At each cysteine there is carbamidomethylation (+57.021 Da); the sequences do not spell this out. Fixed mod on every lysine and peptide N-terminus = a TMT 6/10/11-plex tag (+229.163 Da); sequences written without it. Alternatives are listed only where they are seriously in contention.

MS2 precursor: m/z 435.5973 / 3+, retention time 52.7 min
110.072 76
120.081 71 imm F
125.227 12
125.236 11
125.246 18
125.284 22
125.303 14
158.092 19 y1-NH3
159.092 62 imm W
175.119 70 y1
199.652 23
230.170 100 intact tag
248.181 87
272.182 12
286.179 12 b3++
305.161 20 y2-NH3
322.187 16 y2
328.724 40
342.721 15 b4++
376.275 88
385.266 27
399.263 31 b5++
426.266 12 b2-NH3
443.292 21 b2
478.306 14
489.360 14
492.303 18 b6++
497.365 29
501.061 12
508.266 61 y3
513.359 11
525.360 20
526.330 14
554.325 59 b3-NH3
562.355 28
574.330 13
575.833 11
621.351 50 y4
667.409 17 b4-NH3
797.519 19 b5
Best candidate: RGQILWFR, 99%
Modifications: only the fixed ones
Elemental formula: C59[13C]4H98N17[15N]O12
Bonds covered: 6 of 7
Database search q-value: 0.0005
Stretches of unproven order: R1-G2

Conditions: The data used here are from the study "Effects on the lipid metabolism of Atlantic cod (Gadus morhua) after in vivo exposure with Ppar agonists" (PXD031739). The specimen is from Gadus morhua. Sample details: material: liver. Digestion protease: trypsin. Acquisition: HCD on Q Exactive.